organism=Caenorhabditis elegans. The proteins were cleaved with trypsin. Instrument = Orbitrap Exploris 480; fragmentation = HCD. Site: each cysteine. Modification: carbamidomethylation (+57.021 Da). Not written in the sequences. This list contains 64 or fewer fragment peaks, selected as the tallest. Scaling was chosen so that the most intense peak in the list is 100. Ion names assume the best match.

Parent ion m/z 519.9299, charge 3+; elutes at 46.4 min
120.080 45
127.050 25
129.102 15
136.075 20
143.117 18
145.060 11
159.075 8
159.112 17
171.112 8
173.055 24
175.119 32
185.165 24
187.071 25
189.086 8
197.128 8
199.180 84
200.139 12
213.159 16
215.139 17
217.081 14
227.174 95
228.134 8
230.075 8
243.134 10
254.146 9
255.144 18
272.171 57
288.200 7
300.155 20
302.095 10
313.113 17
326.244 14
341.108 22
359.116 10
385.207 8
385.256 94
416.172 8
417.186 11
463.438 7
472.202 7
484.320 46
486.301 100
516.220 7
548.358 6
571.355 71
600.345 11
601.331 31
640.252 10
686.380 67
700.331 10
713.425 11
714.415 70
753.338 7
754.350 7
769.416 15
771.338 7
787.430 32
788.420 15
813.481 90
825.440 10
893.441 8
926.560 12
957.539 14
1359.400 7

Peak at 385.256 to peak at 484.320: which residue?
Observed difference: 99.064. Matching residue: valine (V). Residue mass: 99.068.

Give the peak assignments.
y1 +R	175.119
y2 +P	272.171
y3 +L	385.256
y4 +V	484.320
y5 +S	571.355
y6 +D	686.380
y7 +T	787.430
y9 +GL	957.539
b2 +GD	173.055
b3 +G	230.075
b4 +E	359.116
b5 +I	472.202
b8 +EGL	771.338
y2-NH3	255.144
y7-H2O	769.416
y7-H2O^2+	385.207
b4-H2O	341.108
b7-H2O	640.252
b8-H2O	753.338
a2	145.060
int(GEI)	300.155
int(DGE)	302.095

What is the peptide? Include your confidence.
1) GDGEIEGLTDSVLPR: almost certain

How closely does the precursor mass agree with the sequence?
The computed m/z is 519.9300; the error is therefore -0.2 ppm.

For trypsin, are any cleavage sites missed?
None were missed.

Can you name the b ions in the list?
b2, b3, b4, b5 and b8.